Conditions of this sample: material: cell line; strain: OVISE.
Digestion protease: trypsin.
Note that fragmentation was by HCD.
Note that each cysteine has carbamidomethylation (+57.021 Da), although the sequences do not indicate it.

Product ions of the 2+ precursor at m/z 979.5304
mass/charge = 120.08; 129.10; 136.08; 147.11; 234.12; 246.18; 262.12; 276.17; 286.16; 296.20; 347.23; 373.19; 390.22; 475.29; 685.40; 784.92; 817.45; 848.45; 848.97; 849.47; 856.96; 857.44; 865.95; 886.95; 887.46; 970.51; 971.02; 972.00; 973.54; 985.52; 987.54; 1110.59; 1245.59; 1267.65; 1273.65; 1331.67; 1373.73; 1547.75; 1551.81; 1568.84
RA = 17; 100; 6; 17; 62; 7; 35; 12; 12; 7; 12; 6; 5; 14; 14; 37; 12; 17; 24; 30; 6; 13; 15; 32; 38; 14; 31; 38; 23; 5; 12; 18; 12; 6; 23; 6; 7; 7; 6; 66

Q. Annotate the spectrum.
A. 129.10 [y1-H2O+]; 1568.84 [y14+]; 234.12 [a2+]; 784.92 [y14++]; 262.12 [b2+]; 971.02 [prec-NH3++]; 849.47 [y15++ iso1]; 848.97 [y15++]; 1273.65 [y11+]; 973.54 [y9+]; 1110.59 [y10+]; 848.45 [b7+]; 147.11 [y1+]; 120.08 [immonium F]; 970.51 [prec-H2O++]; 685.40 [b6+]; 475.29 [y4+]; 276.17 [int FK]; 817.45 [y7+]; 347.23 [y3+]; 246.18 [y2+]; 296.20 [int PVV]; 856.96 [b15++]; 136.08 [immonium Y]; 1551.81 [y14-NH3+]; 373.19 [b3-NH3+]; 985.52 [b8+]; 390.22 [b3+]

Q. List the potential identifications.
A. NFKPVVYHGVNLDQTVK [0.99]

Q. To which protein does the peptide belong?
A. UPF0538 protein C2orf76 (C2orf76, Q3KRA6), residues 20 to 36.

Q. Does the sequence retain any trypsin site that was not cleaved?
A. No site was missed.